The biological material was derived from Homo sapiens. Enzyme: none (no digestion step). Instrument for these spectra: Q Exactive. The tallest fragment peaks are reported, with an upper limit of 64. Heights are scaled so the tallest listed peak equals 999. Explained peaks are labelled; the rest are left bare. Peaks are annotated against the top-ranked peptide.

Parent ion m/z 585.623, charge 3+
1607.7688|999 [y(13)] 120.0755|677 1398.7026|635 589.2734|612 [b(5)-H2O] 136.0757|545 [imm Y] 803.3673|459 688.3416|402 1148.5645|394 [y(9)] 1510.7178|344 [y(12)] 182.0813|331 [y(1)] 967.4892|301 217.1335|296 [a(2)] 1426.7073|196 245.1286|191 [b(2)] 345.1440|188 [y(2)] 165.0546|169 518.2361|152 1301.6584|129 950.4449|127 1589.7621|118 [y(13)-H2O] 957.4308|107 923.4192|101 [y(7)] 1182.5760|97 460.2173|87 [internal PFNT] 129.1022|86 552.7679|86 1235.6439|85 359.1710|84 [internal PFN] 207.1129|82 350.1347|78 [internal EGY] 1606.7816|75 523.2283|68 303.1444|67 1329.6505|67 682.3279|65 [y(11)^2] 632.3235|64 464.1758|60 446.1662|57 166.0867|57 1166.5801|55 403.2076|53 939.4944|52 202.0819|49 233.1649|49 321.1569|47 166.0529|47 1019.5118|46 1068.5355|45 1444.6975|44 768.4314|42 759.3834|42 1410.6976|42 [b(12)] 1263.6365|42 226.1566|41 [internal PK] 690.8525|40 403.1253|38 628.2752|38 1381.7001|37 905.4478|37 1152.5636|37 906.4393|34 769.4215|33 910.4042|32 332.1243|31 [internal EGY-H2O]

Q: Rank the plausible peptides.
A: FPFNTPKTKEGYYY
ID confidence: 99%
Competing matches: nothing close

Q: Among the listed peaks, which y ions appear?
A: y1, y2, y7, y9, y11, y12 and y13.

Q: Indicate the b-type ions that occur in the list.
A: b2 and b12.